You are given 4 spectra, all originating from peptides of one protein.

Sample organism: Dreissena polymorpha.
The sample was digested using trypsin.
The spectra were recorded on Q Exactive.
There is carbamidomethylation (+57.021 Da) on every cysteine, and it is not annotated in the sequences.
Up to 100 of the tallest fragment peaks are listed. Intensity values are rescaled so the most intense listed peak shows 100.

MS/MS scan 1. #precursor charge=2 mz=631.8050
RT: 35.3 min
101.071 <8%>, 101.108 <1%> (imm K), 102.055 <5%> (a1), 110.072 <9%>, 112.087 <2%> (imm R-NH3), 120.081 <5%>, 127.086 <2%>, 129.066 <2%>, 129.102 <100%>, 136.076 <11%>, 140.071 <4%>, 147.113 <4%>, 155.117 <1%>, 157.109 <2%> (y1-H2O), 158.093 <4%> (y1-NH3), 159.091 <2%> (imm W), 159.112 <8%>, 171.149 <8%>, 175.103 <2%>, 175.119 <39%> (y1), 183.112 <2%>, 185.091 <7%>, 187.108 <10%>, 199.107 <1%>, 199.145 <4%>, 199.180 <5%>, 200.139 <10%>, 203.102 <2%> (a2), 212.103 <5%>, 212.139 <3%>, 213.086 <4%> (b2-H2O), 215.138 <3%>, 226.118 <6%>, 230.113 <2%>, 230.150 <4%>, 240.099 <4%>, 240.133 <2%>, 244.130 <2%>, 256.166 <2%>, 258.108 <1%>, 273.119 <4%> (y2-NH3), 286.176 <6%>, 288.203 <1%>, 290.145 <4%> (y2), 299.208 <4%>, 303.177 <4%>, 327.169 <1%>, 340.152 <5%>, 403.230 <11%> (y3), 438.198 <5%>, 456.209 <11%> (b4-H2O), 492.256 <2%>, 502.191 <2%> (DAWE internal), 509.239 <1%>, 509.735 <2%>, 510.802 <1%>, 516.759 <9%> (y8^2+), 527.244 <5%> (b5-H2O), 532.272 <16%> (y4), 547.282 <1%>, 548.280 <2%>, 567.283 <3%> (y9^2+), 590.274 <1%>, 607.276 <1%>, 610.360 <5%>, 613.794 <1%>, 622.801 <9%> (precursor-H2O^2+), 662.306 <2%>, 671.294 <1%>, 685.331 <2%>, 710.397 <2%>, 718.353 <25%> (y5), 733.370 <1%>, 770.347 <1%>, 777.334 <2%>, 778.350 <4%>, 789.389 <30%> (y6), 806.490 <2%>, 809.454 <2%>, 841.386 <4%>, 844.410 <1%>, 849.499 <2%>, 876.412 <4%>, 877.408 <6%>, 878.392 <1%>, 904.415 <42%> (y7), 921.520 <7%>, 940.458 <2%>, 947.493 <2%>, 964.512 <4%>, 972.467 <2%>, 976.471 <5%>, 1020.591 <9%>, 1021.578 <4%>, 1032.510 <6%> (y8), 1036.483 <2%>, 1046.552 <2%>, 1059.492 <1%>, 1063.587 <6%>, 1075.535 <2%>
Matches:
1) ETKDAWEIDR (prob. 99%)

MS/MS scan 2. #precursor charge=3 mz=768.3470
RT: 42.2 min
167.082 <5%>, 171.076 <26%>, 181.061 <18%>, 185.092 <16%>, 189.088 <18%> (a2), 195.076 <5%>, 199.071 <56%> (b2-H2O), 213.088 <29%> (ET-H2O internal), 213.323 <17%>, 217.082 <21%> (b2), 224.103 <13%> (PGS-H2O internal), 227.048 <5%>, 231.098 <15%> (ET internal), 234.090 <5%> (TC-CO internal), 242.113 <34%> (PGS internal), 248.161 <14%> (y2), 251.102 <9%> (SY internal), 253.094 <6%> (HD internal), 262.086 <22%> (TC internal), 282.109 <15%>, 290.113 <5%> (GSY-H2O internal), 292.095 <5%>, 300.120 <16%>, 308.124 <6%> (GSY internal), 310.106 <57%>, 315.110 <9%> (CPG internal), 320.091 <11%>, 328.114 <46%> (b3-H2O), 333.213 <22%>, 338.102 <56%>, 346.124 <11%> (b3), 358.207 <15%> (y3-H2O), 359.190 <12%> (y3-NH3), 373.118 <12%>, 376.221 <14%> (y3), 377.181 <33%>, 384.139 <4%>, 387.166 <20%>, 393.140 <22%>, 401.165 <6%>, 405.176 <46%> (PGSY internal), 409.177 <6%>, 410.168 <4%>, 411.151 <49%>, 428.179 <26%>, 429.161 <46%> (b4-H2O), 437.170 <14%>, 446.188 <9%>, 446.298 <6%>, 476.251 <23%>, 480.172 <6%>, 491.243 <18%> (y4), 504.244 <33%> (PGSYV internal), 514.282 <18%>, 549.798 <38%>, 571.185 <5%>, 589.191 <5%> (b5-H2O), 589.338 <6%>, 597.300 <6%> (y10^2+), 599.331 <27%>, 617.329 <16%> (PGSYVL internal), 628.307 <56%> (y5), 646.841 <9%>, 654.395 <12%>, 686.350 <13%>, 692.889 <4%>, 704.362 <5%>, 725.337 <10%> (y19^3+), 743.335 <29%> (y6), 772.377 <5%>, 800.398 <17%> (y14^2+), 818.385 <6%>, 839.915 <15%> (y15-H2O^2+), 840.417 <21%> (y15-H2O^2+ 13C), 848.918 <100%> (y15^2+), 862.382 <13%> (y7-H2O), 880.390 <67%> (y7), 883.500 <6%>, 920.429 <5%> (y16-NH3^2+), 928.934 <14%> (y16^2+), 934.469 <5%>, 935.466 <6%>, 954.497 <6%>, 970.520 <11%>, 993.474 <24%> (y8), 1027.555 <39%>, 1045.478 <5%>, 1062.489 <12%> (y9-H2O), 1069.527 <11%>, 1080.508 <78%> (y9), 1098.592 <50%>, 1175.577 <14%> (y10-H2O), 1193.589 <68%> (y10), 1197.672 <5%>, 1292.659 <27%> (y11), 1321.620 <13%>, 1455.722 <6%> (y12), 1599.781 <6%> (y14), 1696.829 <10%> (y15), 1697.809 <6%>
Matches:
1) ESETCPGSYVLSIHDHDQTK (prob. 99%)

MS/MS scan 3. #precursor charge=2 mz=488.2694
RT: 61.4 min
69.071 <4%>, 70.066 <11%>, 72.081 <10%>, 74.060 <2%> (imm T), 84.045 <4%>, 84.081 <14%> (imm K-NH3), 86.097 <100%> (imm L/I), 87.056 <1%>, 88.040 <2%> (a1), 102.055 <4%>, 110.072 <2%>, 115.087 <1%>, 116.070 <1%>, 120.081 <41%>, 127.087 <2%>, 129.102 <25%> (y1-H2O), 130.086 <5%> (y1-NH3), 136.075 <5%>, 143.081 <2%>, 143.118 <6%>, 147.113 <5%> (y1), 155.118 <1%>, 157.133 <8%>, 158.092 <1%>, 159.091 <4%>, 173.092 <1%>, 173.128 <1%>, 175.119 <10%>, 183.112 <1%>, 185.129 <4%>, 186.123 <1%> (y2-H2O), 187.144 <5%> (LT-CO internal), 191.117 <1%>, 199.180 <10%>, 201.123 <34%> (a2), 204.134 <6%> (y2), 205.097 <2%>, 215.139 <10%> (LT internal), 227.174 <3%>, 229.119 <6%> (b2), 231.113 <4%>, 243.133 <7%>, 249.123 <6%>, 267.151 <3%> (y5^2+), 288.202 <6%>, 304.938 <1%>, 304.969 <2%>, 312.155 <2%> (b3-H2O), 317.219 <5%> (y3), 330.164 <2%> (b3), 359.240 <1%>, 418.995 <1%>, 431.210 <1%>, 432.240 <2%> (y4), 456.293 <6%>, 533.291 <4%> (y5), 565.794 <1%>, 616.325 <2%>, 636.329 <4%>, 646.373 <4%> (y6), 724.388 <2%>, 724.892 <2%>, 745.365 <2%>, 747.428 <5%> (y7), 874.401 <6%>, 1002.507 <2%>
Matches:
1) DLTLTDIGK (prob. 99%)

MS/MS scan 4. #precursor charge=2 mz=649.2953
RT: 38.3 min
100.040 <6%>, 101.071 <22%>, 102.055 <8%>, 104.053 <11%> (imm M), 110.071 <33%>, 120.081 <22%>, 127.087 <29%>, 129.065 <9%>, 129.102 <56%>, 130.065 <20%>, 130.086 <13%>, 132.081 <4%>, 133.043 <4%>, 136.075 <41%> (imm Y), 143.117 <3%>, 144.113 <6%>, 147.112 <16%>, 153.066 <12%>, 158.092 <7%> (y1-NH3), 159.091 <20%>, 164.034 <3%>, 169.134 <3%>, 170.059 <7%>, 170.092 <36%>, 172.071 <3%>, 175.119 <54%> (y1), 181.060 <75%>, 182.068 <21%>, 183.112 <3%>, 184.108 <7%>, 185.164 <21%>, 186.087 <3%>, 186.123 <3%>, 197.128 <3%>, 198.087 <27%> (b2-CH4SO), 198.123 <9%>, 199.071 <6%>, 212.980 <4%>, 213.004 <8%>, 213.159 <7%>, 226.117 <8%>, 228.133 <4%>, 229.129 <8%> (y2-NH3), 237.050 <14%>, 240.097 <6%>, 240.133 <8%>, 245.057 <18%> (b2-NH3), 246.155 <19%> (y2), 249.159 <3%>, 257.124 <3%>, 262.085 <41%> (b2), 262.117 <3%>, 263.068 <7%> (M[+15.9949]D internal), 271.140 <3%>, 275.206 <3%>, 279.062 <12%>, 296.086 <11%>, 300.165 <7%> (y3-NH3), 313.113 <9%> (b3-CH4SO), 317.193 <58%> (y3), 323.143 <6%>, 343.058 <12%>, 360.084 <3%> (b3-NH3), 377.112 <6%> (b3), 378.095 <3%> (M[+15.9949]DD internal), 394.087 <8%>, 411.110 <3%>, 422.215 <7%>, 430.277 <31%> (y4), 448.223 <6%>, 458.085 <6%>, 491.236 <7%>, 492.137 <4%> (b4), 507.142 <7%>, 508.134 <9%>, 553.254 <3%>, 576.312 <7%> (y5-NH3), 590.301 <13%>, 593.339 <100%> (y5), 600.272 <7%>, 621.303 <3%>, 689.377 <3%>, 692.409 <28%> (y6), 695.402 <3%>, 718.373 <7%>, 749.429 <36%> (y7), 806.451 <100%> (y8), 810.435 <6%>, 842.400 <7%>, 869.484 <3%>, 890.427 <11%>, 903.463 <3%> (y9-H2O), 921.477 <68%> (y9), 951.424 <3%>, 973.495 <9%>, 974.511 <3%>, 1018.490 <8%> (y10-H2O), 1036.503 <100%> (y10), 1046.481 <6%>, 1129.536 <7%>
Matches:
1) NM[+15.9949]DDGGVYIAAR (prob. 99%)

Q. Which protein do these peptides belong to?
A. Tyrosine-protein kinase (DPMN_083913, A0A9D3Y9P6).

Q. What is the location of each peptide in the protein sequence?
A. DLTLTDIGK (10-18), ESETCPGSYVLSIHDHDQTK (154-173), NMDDGGVYIAAR (186-197), ETKDAWEIDR (238-247).

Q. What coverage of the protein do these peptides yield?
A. Residues covered: 51; residues in the protein: 486; coverage: 10%.